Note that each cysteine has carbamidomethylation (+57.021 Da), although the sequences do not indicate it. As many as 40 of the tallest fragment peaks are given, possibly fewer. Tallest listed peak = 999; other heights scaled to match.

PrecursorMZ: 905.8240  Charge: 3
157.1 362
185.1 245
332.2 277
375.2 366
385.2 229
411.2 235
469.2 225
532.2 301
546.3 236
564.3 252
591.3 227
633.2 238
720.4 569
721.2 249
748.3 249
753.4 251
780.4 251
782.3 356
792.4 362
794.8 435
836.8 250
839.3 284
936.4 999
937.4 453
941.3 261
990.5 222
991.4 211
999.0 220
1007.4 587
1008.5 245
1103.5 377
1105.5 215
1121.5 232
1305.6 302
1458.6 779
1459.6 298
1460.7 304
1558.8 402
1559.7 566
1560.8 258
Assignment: LLNHLEPLVKPGVTTLELDEEAER
Assignment confidence: high
PTMs: none
Molecular formula: C120H199N31O40
Calculated mass: 2714.4491 Da
Precursor error: +0.4 ppm
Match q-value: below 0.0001
Taxon: Trichodesmium erythraeum
Neutral mass: 2714.450 Da
Peak annotations: y_1-18 157.1, y_3 375.2, b_5 591.3, y_5 633.2, b_6 720.4, b_6 isotope 721.2, y_6 748.3, y_14^2 780.4, y_21^3 792.4, y_8 990.5, y_18^2 999.0, y_9 1103.5, y_11 1305.6, y_14 1558.8

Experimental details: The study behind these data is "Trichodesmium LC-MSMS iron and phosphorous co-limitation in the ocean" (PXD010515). Organism(s): Trichodesmium erythraeum IMS101. The sample: strain: IMS101. The enzyme used for digestion was trypsin. The peptides were measured on Orbitrap Fusion. Fragments were measured at unit resolution, so match them within 0.5 m/z.